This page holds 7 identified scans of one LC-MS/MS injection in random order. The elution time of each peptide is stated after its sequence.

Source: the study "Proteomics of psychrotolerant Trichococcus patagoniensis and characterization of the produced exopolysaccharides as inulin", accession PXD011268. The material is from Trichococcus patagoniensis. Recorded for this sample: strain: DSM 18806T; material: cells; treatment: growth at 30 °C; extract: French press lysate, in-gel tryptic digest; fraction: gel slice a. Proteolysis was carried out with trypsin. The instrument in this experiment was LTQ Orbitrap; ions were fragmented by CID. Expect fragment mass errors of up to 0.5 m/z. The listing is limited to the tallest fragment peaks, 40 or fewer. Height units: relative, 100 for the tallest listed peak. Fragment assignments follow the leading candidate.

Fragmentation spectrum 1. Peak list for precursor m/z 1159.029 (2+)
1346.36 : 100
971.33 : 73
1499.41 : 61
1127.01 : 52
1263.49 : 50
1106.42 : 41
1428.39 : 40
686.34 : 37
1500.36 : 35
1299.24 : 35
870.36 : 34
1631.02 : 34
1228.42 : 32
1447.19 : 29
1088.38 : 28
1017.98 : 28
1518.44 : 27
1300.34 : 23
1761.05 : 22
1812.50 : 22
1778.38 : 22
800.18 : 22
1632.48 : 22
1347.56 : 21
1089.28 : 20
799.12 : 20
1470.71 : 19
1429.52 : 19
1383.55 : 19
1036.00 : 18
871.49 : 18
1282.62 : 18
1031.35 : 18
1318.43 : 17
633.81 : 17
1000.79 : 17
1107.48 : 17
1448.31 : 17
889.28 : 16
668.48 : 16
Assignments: y5 (686.34), y6 (799.12), y7 (870.36), y8 (971.33), y10 (1228.42), y11 (1299.24), y12 (1428.39), y13 (1499.41), y16 (1812.50), y18++ (1036.00), b8 (889.28), b9 (1017.98), b12 (1346.36), b13 (1447.19), b14 (1518.44), b16 (1778.38), b7-H2O (800.18), a12 (1318.43), y7 iso1 (871.49), y11 iso1 (1300.34), b12 iso1 (1347.56), y12 iso1 (1429.52), b13 iso1 (1448.31), y13 iso1 (1500.36)
Proposed peptide: M(ox)VEEGQQAEAAWTALFNDYK, probability 0.99
Eluted at 50.5 min

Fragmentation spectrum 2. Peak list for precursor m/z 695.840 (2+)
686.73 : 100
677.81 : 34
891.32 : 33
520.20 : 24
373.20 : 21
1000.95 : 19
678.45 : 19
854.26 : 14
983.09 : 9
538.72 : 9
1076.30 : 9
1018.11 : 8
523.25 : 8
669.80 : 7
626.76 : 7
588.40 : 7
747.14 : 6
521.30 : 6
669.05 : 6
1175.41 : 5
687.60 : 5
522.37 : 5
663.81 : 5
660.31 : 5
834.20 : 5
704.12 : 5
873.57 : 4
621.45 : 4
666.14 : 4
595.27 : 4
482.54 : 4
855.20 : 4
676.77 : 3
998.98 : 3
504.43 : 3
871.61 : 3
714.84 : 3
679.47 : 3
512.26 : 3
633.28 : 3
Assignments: y3 (373.20), y4 (520.20), y5 (633.28), y6 (747.14), y7 (834.20), y8 (891.32), y10 (1076.30), y10++ (538.72), y11 (1175.41), b10 (1018.11), b9-NH3 (854.26), p-H2O++ (686.73), y4 iso1 (521.30), b9-NH3 iso1 (855.20)
Proposed peptide: QSVGQGSNIM(ox)PTR, probability 0.99
Eluted at 12.2 min

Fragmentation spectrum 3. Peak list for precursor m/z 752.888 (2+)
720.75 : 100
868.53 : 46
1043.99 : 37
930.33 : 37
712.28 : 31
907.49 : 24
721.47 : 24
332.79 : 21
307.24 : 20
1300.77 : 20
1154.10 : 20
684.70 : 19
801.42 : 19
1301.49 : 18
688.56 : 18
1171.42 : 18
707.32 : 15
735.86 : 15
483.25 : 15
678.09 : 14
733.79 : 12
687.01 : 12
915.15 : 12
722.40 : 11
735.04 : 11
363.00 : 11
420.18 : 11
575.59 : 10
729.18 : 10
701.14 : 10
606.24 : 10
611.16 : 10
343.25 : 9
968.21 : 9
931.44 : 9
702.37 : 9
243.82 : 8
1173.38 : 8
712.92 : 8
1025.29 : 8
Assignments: y7 (801.42), y8 (930.33), y10 (1171.42), y11 (1300.77), b10 (1173.38), b11 (1301.49), y9-H2O (1025.29)
Proposed peptide: M(ox)GEQIEVQIEKGK, probability 0.99
Eluted at 20.2 min

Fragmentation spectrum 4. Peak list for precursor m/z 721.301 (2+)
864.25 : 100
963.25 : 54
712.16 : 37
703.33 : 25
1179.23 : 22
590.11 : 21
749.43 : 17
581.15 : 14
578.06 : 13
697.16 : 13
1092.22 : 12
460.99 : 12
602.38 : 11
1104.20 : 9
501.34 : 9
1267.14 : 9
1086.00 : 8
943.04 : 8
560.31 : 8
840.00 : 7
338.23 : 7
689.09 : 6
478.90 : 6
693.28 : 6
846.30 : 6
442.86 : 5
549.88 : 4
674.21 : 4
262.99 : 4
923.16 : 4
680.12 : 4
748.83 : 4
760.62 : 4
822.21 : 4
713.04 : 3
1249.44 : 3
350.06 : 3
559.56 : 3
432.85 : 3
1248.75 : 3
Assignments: y2 (338.23), y3 (501.34), y4 (602.38), y5 (749.43), y6 (864.25), y6++ (432.85), y7 (963.25), y8 (1092.22), y9 (1179.23), y9++ (590.11), b2 (262.99), b3 (350.06), b4 (478.90), b5 (578.06), b6 (693.28), b7 (840.00), b9 (1104.20), b10 (1267.14), y6-H2O (846.30), y9-H2O++ (581.15), b4-H2O (460.99), b7-H2O (822.21), b8-H2O (923.16), b10-H2O (1249.44), p-H2O++ (712.16)
Proposed peptide: FDSEVDM(ox)TYYR, probability 0.99
Eluted at 22.8 min

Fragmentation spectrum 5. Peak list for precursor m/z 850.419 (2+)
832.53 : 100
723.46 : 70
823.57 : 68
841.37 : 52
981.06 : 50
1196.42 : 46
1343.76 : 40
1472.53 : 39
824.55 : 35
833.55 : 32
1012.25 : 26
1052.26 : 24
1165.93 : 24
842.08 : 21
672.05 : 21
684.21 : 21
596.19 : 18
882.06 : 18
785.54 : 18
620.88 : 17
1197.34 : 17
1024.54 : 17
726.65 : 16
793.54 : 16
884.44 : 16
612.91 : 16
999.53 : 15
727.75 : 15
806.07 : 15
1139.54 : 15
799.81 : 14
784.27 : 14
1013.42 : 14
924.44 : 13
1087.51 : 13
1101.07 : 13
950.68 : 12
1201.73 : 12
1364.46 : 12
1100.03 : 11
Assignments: y5 (596.19), y7 (823.57), y8 (924.44), y9 (981.06), y10 (1052.26), y11 (1139.54), y12 (1196.42), y13 (1343.76), y14 (1472.53), b13-NH3 (1364.46), p-H2O++ (841.37), p-NH3++ (842.08), y7 iso1 (824.55), y12 iso1 (1197.34)
Proposed peptide: QVEFGSAGTNLNYATK, probability 0.99
Eluted at 26.8 min

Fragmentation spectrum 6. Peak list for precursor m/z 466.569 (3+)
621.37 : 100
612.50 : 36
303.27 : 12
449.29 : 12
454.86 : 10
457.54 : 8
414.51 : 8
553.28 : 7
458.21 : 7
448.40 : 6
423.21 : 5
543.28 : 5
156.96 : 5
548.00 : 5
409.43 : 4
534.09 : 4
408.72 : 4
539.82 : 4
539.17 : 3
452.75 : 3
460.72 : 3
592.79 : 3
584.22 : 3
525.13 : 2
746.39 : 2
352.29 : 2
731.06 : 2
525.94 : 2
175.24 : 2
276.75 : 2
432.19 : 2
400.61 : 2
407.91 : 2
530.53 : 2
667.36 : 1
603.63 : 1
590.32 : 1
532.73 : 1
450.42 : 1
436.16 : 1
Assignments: y3 (303.27), y5 (553.28), y9++ (543.28), y10++ (592.79), y11++ (621.37), b6 (584.22), b8++ (423.21), b12++ (612.50), y4-NH3 (449.29), b9-H2O++ (457.54), b8-H2O++ or y11+++ (414.51), p-H2O+++ (460.72), y4-NH3 iso1 (450.42)
Proposed peptide: GVGVRDFNSYGAR, probability 0.99
Eluted at 21.2 min

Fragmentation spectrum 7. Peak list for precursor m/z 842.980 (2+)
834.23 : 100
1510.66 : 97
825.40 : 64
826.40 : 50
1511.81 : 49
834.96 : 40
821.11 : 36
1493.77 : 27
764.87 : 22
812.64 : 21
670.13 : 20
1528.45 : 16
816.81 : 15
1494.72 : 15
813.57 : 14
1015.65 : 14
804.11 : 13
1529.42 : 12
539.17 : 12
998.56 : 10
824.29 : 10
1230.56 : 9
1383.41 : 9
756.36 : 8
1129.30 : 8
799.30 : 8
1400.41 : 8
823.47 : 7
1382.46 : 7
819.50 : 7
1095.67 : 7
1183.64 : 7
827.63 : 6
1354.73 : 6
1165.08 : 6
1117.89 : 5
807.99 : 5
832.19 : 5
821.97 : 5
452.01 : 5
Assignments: y7 (804.11), y9 (1015.65), y10 (1129.30), y11 (1230.56), y13 (1400.41), y14 (1528.45), y14++ (764.87), b6 (670.13), b14 (1510.66), y13-NH3 (1383.41), b5-NH3 (539.17), b14-NH3 (1493.77), a13 (1354.73), p-H2O++ (834.23), b14-NH3 iso1 (1494.72), b14 iso1 (1511.81), y14 iso1 (1529.42)
Proposed peptide: RQAVTNPNTISSIKR, probability 0.99
Eluted at 14.7 min